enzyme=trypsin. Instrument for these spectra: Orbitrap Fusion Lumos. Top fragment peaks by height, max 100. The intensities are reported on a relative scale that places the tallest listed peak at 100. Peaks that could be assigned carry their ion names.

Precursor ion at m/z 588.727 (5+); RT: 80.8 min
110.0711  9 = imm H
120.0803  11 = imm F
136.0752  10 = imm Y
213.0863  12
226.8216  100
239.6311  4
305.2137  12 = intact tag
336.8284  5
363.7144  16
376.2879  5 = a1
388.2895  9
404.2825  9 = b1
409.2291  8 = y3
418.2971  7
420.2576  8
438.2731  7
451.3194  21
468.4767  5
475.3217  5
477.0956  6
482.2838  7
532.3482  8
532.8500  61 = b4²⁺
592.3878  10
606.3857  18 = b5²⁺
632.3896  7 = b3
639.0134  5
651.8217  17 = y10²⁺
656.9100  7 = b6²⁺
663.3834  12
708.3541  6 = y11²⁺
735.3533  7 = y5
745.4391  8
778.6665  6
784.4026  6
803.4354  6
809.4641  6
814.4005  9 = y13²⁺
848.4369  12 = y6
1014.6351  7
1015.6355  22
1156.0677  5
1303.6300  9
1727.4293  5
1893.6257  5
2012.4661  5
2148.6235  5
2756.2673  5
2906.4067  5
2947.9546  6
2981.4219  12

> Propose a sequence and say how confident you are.
(+304.21)-VLDK(+304.21)FTPDLPGYHLYYPHR
Estimated probability: 0.99

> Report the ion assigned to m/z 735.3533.
m/z 735.3533 corresponds to y5, i.e. the last 5 residues (YYPHR), charge 1+.

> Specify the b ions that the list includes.
b1, b3, b4, b5 and b6.

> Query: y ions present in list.
y3, y5, y6, y10, y11 and y13.

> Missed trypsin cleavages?
Missed sites: 1, after K4.